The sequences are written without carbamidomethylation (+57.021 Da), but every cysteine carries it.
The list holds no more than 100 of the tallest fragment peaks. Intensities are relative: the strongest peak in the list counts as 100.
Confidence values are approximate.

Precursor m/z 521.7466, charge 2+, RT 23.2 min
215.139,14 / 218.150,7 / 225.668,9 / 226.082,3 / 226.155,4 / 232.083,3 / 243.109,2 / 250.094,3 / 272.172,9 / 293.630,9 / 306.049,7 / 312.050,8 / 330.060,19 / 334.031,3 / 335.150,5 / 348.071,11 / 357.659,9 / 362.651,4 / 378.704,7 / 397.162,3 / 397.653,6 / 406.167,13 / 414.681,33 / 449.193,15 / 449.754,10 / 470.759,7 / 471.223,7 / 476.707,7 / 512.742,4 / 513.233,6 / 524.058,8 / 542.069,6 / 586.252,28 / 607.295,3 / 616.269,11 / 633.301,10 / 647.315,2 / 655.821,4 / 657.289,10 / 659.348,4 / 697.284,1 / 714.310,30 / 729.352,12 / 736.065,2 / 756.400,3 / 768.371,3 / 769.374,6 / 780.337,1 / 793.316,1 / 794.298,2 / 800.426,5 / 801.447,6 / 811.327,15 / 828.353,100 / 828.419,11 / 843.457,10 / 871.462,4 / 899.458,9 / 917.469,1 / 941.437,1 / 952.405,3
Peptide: TINGAHNCR
Confidence in the match: firm, 99%
Modified residues: only the fixed ones; Monoisotopic mass: 1041.4774 Da; Explained intensity: 54%; Bond coverage: 7 of 8; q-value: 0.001; Termini: one end was not made by the enzyme
What each peak is:
y2 335.150
y3 449.193
y4 586.252
y4 2+ 293.630
y5 657.289
y6 714.310
y6 2+ 357.659
y7 828.353
y7 2+ 414.681
y8 941.437
y8 2+ 471.223
b2 215.139
y6-NH3 697.284
y7-NH3 811.327
y7-NH3 2+ 406.167
precursor-H2O 2+ 512.742
precursor-NH3 2+ 513.233
internal NGA 243.109

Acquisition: The protease used was trypsin. The peptide ions were fragmented by HCD; the mass spectrometer was Orbitrap Exploris 480.